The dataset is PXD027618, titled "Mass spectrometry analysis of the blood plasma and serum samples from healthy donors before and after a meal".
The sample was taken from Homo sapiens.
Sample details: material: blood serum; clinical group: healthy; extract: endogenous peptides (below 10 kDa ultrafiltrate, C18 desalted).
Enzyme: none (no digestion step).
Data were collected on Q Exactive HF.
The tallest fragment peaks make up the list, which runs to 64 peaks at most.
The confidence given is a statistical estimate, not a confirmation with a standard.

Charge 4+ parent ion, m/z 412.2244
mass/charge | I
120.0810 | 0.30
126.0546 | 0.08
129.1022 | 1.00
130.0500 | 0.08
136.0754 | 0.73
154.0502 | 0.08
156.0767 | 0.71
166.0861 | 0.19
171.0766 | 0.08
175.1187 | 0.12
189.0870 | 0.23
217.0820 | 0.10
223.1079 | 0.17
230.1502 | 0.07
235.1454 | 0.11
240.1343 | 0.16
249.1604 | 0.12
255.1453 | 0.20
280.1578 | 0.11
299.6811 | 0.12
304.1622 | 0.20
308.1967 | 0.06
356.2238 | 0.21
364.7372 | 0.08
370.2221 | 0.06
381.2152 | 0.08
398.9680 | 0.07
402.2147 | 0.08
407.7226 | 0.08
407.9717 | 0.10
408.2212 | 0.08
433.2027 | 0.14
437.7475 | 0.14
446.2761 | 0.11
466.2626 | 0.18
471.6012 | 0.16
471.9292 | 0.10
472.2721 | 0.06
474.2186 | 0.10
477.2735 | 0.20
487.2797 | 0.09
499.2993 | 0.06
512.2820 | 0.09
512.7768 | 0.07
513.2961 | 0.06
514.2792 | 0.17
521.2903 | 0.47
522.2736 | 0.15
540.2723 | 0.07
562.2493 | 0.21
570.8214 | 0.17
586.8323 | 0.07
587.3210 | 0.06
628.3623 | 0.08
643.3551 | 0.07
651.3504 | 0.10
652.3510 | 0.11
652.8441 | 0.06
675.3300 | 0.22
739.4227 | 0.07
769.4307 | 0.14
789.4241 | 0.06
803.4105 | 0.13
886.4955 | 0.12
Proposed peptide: SEKEIQKKIEEER (0.99)
Elemental formula: C69H120N20O26; Calculated monoisotopic mass: 1644.8683 Da; Error: +0.1 ppm; Share of listed intensity explained: 28%; Backbone bonds with an ion: 10 of 12; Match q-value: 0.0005; Source protein: Nexilin (NEXN, Q0ZGT2); Residues: 459-471
Annotation: 521.2903 is y8-H2O 2+ | 189.0870 is a2 | 675.3300 is y5 | 562.2493 is y4 | 477.2735 is y11 3+ | 304.1622 is y2 | 466.2626 is y7 2+ | 433.2027 is y3 | 803.4105 is y6 | 175.1187 is y1 | 474.2186 is b4 | 407.9717 is parent-NH3 4+ | 217.0820 is b2 | 651.3504 is y10 2+ | 408.2212 is parent-NH3 4+ isotope | 402.2147 is y6 2+ | 407.7226 is parent-H2O 4+ | 586.8323 is y9 2+